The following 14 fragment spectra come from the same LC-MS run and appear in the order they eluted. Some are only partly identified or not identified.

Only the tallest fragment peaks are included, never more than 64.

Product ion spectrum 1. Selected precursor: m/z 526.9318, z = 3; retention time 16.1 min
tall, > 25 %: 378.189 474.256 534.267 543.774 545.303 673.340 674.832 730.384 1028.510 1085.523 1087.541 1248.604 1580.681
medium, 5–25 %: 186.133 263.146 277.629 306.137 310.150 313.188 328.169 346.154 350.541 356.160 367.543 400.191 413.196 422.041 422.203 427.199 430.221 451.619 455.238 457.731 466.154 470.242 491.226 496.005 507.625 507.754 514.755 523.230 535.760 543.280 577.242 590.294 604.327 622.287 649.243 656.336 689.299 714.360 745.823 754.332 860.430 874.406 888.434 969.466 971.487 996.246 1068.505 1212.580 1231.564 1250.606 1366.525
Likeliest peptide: VNVYGGGTTGQAEAVR
Assignment confidence: very likely
Precursor error: -3.9 ppm; Cleavages seen: 4 of 15; From protein: Small ribosomal subunit protein uS9 (rpsI, A0A1M6R974); Residues: 63-78; Order not fixed by the main ion series: V1-V3, Y4-G6, G7-T9, G10-Q11, A12-R16
Fragment ions: 545.303 (y5), 1248.604 (y13-H2O), 674.832 (y14-NH3 2+), 1085.523 (y12-H2O), 730.384 (y7), 1028.510 (y11-H2O), 971.487 (y10-H2O), 656.336 (y6-NH3), 514.755 (y11-H2O 2+), 543.280 (y12-H2O 2+), 313.188 (b3), 590.294 (b6), 457.731 (y9-H2O 2+), 888.434 (b10-H2O)

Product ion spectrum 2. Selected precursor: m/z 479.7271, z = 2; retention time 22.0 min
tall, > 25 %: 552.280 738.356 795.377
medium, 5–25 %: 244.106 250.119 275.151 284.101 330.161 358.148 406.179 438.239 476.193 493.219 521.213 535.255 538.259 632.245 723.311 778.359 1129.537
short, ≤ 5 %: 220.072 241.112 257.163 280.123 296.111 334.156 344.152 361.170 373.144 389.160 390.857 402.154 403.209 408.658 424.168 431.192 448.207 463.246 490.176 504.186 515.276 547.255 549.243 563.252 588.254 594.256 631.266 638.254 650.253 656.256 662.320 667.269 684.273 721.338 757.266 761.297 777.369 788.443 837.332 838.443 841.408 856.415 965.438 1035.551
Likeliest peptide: YGWNYQK
Assignment confidence: near certain
Precursor error: +5.4 ppm; Cleavages seen: 5 of 6; From protein: Outer membrane receptor proteins, mostly Fe transport (SAMN05444388_103133, A0A1M5KNR4); Residues: 459-465; Order not fixed by the main ion series: Q6-K7
Fragment ions: 795.377 (y6), 552.280 (y4), 738.356 (y5), 521.213 (b4), 778.359 (y6-NH3), 358.148 (int. GWN), 438.239 (y3), 535.255 (y4-NH3), 493.219 (a4), 244.106 (int. GW), 721.338 (y5-NH3), 684.273 (b5), 504.186 (b4-NH3), 361.170 (y5-NH3 2+), 389.160 (b3-H2O)

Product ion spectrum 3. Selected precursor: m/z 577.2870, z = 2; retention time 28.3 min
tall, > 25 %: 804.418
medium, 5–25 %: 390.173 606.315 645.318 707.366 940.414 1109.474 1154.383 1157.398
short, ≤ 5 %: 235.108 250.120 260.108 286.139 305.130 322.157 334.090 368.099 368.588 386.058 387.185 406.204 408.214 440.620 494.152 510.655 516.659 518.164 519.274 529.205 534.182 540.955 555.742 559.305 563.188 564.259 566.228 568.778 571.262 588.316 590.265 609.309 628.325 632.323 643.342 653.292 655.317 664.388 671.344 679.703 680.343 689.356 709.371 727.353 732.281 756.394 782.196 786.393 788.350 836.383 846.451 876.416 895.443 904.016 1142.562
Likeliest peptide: WYPTSISGSR
Assignment confidence: very likely
Precursor error: +2.7 ppm; Cleavages seen: 4 of 9; From protein: Hypothetical lipoprotein (Fjoh_3948, A5FCW7); Residues: 202-211; Order not fixed by the main ion series: W1-Y2, S5-I6, S7-R10
Fragment ions: 804.418 (y8), 606.315 (y6), 707.366 (y7), 322.157 (a2), 588.316 (y6-H2O), 568.778 (prec-NH3 2+), 406.204 (y4), 286.139 (int. PTS), 689.356 (y7-H2O)

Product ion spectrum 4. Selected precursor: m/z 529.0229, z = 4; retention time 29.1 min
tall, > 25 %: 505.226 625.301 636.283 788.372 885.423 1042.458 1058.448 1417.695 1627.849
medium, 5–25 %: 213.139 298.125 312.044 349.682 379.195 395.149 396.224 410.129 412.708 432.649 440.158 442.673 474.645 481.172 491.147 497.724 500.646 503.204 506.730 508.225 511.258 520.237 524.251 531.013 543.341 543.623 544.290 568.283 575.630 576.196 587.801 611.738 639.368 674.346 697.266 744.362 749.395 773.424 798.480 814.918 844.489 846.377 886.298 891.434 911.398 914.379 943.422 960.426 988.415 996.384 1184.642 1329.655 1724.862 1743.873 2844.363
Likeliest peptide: GLLSDPIPHC[Carbamidomethyl]HIVSTTTHK
Assignment confidence: toss-up
Fragment ions: 1417.695 (y12), 1627.849 (b15), 674.346 (y6), 1724.862 (y15-H2O), 773.424 (y7)

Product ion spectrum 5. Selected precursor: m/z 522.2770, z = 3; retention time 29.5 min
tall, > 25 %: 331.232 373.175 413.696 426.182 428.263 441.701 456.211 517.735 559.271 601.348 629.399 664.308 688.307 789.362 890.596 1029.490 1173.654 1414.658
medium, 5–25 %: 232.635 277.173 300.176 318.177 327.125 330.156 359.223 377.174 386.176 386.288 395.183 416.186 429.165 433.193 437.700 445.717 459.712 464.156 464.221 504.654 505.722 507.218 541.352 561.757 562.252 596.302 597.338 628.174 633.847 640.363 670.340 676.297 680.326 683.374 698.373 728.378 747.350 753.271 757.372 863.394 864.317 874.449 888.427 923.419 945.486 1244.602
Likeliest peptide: AM[Oxidation]RPSETFNAIIAK
Assignment confidence: very likely
Precursor error: +0.8 ppm; Cleavages seen: 5 of 13; From protein: Isocitrate dehydrogenase [NADP] (SAMN05444388_10679, A0A1M5PWD0); Residues: 725-738; Order not fixed by the main ion series: A1-S5, N9-I11, I12-K14
Fragment ions: 629.399 (y6), 331.232 (y3), 789.362 (b7), 559.271 (b5), 688.307 (b6), 395.183 (b7 2+), 676.297 (int. PSETFN), 562.252 (int. PSETF), 386.176 (b7-H2O 2+), 459.712 (b8-H2O 2+)

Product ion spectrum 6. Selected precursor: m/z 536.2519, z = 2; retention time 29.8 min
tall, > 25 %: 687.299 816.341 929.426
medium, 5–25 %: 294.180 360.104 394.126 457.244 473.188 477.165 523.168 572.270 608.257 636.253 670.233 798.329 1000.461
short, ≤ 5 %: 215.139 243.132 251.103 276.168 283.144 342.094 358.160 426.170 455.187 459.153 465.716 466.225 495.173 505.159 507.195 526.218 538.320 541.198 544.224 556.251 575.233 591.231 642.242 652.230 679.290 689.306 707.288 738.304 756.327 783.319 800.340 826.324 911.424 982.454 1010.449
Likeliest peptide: AALEDDYFK
Assignment confidence: near certain
Precursor error: -2.6 ppm; Cleavages seen: 7 of 8; Order not fixed by the main ion series: F8-K9
Fragment ions: 816.341 (y6), 929.426 (y7), 687.299 (y5), 798.329 (y6-H2O), 572.270 (y4), 1000.461 (y8), 457.244 (y3), 294.180 (y2), 523.168 (int. EDDY), 394.126 (int. DDY), 360.104 (int. EDD), 473.188 (int. LEDD), 342.094 (int. EDD-H2O), 243.132 (int. LE), 982.454 (y8-H2O), 358.160 (int. LED), 215.139 (int. LE-CO), 276.168 (y2-H2O)

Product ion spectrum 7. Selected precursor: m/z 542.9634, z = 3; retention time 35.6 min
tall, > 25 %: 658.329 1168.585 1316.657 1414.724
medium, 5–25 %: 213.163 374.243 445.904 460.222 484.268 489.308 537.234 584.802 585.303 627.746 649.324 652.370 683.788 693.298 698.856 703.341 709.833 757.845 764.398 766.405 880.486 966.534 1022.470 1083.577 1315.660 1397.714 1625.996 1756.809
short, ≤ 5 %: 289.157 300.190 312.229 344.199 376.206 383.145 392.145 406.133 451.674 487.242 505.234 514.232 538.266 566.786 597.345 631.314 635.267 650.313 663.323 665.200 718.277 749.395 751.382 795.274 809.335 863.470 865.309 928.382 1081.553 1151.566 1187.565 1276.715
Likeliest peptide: VIVFSDSLNYDKVK
Assignment confidence: near certain
Precursor error: +1.2 ppm; Cleavages seen: 9 of 13; From protein: Nicotinate phosphoribosyltransferase (pncB, A0A1M5P343); Residues: 316-329; Order not fixed by the main ion series: S7-L8, D11-K14
Fragment ions: 1414.724 (y12), 1168.585 (y10), 658.329 (y11 2+), 652.370 (y5), 766.405 (y6), 698.856 (y12-H2O 2+), 1315.660 (y11), 966.534 (y8), 1397.714 (y12-NH3), 584.802 (y10 2+), 764.398 (y13 2+), 649.324 (y11-H2O 2+), 489.308 (y4), 213.163 (b2), 1151.566 (y10-NH3), 312.229 (b3), 1081.553 (y9), 749.395 (y6-NH3)

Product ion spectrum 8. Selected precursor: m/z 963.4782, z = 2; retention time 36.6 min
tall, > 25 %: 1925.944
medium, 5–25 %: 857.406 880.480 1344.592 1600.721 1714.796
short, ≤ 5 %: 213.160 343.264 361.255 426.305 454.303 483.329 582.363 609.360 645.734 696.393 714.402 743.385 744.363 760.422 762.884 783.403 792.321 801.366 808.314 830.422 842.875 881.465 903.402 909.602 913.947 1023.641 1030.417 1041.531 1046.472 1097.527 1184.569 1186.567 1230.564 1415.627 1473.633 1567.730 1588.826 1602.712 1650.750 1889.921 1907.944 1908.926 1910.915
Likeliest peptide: VILQGAC[Carbamidomethyl]SGC[Carbamidomethyl]PSSTFTLK
Assignment confidence: near certain
Precursor error: +1.6 ppm; Cleavages seen: 11 of 17; Order not fixed by the main ion series: G9-C10, P11-S12, T14-K18
Fragment ions: 1925.944 (prec), 880.480 (y8), 1600.721 (y15), 1344.592 (y12), 857.406 (y16 2+), 1046.472 (b10), 1184.569 (y11), 582.363 (b6), 696.393 (y6), 1415.627 (y13), 609.360 (y5), 1097.527 (y10), 426.305 (a4), 454.303 (b4), 913.947 (y17 2+), 1230.564 (b12), 213.160 (b2)

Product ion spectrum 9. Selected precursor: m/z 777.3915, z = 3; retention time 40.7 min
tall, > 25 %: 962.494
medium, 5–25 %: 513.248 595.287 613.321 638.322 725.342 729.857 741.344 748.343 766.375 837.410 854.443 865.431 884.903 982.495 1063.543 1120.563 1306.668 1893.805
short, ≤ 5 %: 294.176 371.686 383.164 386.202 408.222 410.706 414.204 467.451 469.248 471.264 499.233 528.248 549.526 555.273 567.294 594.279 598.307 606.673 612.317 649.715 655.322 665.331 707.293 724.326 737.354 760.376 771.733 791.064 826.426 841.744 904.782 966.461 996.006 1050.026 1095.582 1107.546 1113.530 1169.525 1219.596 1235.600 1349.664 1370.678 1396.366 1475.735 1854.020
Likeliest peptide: VNNNGIEIQLDGTPVQTENFK
Assignment confidence: near certain
Precursor error: -1.0 ppm; Cleavages seen: 14 of 20; From protein: TonB-linked outer membrane protein, SusC/RagA family (SAMN05444388_11434, A0A1M5UKU0); Residues: 757-777; Order not fixed by the main ion series: V1-G5, T17-E18, F20-K21
Fragment ions: 962.494 (y8), 1120.563 (y10), 766.375 (y6), 638.322 (y5), 837.410 (b8-NH3), 1063.543 (y9), 741.344 (b7), 854.443 (b8), 982.495 (b9), 595.287 (b6-NH3), 865.431 (y7), 729.857 (y13-H2O 2+), 1235.600 (y11), 1095.582 (b10), 499.233 (b5), 408.222 (y3), 1050.026 (y19-H2O 2+), 1107.546 (y20-NH3 2+), 724.326 (b7-NH3), 294.176 (y2), 612.317 (b6)

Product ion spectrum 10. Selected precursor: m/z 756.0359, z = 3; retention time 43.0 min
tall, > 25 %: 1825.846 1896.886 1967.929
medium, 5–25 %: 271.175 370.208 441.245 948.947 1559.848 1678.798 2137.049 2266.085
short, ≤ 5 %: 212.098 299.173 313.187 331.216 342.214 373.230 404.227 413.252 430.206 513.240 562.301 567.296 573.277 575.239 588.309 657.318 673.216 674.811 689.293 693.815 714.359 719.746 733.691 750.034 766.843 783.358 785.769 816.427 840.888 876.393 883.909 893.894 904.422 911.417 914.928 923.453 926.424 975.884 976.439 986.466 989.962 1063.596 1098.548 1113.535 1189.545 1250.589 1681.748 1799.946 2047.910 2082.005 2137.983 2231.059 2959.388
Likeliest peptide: AGGIAAFIDAEHAFDRNYAEK
Assignment confidence: very likely
Precursor error: +2.0 ppm; Cleavages seen: 8 of 20; From protein: Protein RecA (recA, A0A1J7CBC5); Residues: 88-108; Order not fixed by the main ion series: A1-I4, A10-E11, A13-K21
Fragment ions: 1967.929 (y17), 1896.886 (y16), 1825.846 (y15), 948.947 (y16 2+), 271.175 (a4), 2266.085 (prec), 1678.798 (y14), 441.245 (b6), 370.208 (b5), 783.358 (y13 2+), 1250.589 (y10), 299.173 (b4), 413.252 (a6), 513.240 (y8-NH3 2+), 342.214 (a5), 750.034 (prec-H2O 3+), 588.309 (b7), 904.422 (y15-H2O 2+), 313.187 (int. GIAA), 1113.535 (y9), 816.427 (b9)

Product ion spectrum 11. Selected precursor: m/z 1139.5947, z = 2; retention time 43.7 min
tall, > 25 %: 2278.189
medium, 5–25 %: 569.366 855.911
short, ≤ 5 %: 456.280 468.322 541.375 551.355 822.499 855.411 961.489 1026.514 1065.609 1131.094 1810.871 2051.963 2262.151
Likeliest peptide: LLQLTPGVQNSGDANGYLYVR
Assignment confidence: toss-up
Fragment ions: 2278.189 (prec), 569.366 (b5), 1131.094 (prec-NH3 2+), 551.355 (b5-H2O), 1026.514 (y19 2+), 541.375 (a5), 855.411 (y16 2+), 1810.871 (y17), 822.499 (b8), 468.322 (b4)

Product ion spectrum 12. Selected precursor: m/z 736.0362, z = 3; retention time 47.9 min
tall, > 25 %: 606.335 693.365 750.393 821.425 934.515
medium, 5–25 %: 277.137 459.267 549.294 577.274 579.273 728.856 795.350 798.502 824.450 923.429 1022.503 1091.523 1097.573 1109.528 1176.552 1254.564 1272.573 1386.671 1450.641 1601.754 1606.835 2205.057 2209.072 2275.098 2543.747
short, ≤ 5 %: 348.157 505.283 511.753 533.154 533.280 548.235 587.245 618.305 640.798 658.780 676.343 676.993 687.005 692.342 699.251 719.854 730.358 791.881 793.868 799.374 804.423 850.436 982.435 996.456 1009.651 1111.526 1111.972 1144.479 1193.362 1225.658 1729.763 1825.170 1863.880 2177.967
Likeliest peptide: KPYSGFGGEVSYLAGSFGLNR
Assignment confidence: toss-up
Alternative assignments: KPYSGFGGEVSYIAGSFGLNR (toss-up)
Fragment ions (top candidate): 821.425 (y8), 750.393 (y7), 934.515 (y9), 693.365 (y6), 606.335 (y5), 1272.573 (b12), 1091.523 (b11-H2O), 1254.564 (b12-H2O), 1109.528 (b11), 459.267 (y4), 923.429 (b9), 1022.503 (b10), 1097.573 (y10), 728.856 (b14 2+), 549.294 (y10 2+), 719.854 (b14-H2O 2+), 676.343 (y6-NH3), 791.881 (b16-H2O 2+), 348.157 (int. PYS), 730.358 (prec-NH3 3+), 533.280 (b5), 511.753 (b10 2+)

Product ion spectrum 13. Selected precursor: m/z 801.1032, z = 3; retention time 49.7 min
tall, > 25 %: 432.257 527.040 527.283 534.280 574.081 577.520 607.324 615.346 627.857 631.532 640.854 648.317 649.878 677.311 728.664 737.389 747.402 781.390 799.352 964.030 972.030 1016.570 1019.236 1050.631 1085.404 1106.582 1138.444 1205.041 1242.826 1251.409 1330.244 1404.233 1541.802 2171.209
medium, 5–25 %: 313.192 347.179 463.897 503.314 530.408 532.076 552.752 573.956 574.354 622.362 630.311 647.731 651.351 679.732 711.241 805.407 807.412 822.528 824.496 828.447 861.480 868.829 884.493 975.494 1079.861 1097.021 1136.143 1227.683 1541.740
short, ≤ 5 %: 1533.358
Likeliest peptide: MVIMSSRPIVLAQDIVTDSAVR
Assignment confidence: very likely
Precursor error: +0.4 ppm; Cleavages seen: 9 of 21; Order not fixed by the main ion series: M1-V2, I3-M4, S5-R7, P8-L11, V16-D18, S19-R22
Fragment ions: 747.402 (y7), 1541.802 (b14), 2171.209 (y20), 649.878 (b12 2+), 964.030 (y18 2+), 432.257 (y4), 640.854 (b12-H2O 2+), 805.407 (b7), 630.311 (y6-H2O), 975.494 (y9), 1227.683 (b11)

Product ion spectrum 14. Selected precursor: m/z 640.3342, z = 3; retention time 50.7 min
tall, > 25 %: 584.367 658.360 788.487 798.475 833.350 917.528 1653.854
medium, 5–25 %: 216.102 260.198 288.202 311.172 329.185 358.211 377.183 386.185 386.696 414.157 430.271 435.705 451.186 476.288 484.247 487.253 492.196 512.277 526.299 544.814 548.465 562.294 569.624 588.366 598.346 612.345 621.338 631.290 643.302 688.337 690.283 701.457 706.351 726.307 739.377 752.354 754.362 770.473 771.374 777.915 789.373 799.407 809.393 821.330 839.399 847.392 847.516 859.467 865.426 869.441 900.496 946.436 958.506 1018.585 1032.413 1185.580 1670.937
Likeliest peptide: VNPIFENSTESILNTIK
Assignment confidence: very likely
Precursor error: -12.5 ppm; Cleavages seen: 7 of 16; From protein: Kdo domain containing protein (SAMN05444388_105263, A0A1M5P7I4); Residues: 5-21; Order not fixed by the main ion series: V1-P3, I4-S8, L13-T15, I16-K17
Fragment ions: 788.487 (y7), 917.528 (y8), 900.496 (y8-NH3), 1018.585 (y9), 701.457 (y6), 358.211 (int. PIF), 770.473 (y7-H2O), 739.377 (y13-H2O 2+), 329.185 (int. LNT), 588.366 (y5), 487.253 (int. PIFE), 260.198 (y2), 311.172 (b3)

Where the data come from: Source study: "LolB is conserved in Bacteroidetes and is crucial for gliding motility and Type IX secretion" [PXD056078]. The sample under study is from Flavobacterium johnsoniae. The peptides result from digestion with trypsin. Source instrument: timsTOF Pro.